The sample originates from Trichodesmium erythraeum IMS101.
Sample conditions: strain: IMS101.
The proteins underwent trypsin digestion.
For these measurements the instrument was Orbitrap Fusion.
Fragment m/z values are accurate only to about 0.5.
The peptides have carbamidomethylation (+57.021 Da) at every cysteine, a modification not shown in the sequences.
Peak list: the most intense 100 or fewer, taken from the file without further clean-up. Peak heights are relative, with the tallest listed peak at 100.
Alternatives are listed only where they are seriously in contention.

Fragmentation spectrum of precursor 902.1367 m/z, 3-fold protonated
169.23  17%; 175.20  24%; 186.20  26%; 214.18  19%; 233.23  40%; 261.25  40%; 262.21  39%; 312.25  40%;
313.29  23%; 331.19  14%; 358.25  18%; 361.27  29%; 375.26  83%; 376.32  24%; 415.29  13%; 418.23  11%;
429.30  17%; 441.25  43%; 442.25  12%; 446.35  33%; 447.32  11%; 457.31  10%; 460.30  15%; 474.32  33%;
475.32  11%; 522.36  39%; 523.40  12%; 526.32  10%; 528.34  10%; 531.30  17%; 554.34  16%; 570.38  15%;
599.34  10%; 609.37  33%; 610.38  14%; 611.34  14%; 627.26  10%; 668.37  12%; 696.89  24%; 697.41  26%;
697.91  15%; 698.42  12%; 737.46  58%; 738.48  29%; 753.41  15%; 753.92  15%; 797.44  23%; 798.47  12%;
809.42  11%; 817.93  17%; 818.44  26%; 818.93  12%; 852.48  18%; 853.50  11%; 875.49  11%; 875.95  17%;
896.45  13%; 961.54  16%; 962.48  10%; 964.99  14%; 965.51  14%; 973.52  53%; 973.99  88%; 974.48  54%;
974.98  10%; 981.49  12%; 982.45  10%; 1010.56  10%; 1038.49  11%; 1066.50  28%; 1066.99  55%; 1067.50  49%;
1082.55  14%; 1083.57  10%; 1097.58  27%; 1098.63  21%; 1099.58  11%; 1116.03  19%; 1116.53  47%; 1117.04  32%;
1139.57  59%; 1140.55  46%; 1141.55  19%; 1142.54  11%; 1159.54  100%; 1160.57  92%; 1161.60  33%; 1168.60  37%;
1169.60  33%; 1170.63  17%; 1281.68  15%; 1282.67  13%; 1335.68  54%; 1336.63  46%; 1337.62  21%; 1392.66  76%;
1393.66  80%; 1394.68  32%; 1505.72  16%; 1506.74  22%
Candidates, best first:
* IFNVVGEPVDELGPVGTEDKSPIHR 0.99
Explained intensity: 48%; Observed mass: 2703.388 Da; Order not fixed by the main ion series: I1-F2, G6-E7, P8-V9, P14-V15, P22-I23
Peak annotations: y1 175.20, a2 233.23, b2 261.25, y2 312.25, b3-NH3 358.25, b3 375.26, b3 M+1 376.32, a4 or y12³⁺ 446.35, b4-NH3 457.31, b4 474.32, b4 M+1 475.32, y4 522.36, y4 M+1 523.40, y10²⁺ 570.38, y5 609.37, y5 M+1 610.38, y12²⁺ 668.37, y13²⁺ 696.89, y6 737.46, y6 M+1 738.48, y14²⁺ 753.41, y15²⁺ 817.93, y7 852.48, y7 M+1 853.50, y16²⁺ 875.49, precursor-H2O³⁺ 896.45, y18²⁺ 973.99, y8 981.49, y20²⁺ 1066.99, y9 1082.55, y9 M+1 1083.57, y21²⁺ 1116.53, y10 1139.57, y10 M+1 1140.55, y12 1335.68, y12 M+1 1336.63, y13 1392.66, y13 M+1 1393.66, y14 1505.72